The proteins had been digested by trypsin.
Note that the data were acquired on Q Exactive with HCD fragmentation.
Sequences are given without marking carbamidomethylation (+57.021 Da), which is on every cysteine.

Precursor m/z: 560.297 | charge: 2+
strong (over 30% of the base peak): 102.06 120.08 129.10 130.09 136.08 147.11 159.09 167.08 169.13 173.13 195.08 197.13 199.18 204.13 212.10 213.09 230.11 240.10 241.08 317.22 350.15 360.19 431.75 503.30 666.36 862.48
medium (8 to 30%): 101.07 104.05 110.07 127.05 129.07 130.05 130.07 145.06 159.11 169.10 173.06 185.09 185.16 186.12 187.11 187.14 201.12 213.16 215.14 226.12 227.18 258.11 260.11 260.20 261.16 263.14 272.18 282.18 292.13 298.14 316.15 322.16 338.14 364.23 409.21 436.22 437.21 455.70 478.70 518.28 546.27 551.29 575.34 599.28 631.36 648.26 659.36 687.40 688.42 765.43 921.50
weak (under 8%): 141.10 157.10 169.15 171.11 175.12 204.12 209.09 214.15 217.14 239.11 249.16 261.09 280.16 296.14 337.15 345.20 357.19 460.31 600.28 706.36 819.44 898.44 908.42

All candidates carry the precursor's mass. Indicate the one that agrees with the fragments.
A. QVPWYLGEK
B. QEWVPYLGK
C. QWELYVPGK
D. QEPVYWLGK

QEPVYWLGK, candidate D. Matches among the b and y ions: 1 for A, 6 for B, 2 for C and 9 for D.

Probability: 99%
Fragment matches: 101.07 [a1], 102.06 [imm E], 129.10 [y1-H2O], 130.09 [y1-NH3], 136.08 [imm Y], 147.11 [y1], 159.09 [imm W], 186.12 [y2-H2O], 187.11 [y2-NH3], 204.13 [y2], 230.11 [a2], 240.10 [b2-H2O], 241.08 [b2-NH3], 258.11 [b2], 317.22 [y3], 337.15 [b3-H2O], 338.14 [b3-NH3], 357.19 [int WLG], 360.19 [int PVY], 431.75 [y7^2+], 436.22 [b4-H2O], 437.21 [b4-NH3], 503.30 [y4], 546.27 [int PVYW], 551.29 [precursor-H2O^2+], 599.28 [b5-H2O], 659.36 [int PVYWL], 666.36 [y5], 765.43 [y6], 862.48 [y7], 898.44 [b7-H2O]